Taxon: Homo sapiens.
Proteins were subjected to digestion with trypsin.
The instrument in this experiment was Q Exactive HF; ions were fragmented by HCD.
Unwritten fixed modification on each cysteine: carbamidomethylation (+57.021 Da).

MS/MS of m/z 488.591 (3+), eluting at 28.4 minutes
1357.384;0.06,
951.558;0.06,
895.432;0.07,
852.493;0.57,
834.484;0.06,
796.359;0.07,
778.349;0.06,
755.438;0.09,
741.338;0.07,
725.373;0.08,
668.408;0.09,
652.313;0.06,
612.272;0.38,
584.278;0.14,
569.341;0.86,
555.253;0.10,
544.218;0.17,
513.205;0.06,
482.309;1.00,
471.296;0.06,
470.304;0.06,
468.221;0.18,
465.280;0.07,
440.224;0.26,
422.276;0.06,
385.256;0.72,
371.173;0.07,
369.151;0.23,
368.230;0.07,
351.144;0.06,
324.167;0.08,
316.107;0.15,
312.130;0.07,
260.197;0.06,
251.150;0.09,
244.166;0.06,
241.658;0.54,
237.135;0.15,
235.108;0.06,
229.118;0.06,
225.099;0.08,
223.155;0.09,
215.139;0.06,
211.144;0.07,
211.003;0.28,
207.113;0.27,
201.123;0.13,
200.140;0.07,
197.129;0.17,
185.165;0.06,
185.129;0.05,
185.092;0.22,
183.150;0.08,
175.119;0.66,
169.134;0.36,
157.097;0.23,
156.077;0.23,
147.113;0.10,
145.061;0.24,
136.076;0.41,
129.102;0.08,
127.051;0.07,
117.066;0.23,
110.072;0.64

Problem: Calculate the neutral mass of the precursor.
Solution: 1462.751 Da = 3 × (m/z − 1.00728).

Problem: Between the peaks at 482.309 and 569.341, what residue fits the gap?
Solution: Taking the difference yields 87.032, in agreement with serine (S), residue mass 87.032.

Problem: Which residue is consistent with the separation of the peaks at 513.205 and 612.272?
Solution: Difference 99.067, in line with valine (V) (residue mass 99.068).

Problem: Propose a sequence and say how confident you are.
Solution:
#1 GSGSSHVPSVSPPIR	99%

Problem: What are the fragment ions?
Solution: H immonium 110.072; a(2) 117.066; b(2)-H2O 127.051; b(2) 145.061; int. PS-CO 157.097; int. VP-CO 169.134; y(1) 175.119; int. PI-CO 183.150; int. PS 185.092; int. VP 197.129; int. PI 211.144; int. SH 225.099; int. HV 237.135; y(4) 2+ 241.658; int. SSH 312.130; int. SHV 324.167; y(3)-NH3 368.230; int. GSSH 369.151; y(3) 385.256; y(4)-NH3 465.280; y(4) 482.309; b(6) 513.205; y(5) 569.341; a(7) 584.278; b(7) 612.272; y(6) 668.408; y(7) 755.438; b(9)-H2O 778.349; b(9) 796.359; y(8)-H2O 834.484; y(8) 852.493; b(10) 895.432; y(9) 951.558

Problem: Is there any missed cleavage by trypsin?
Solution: No, none.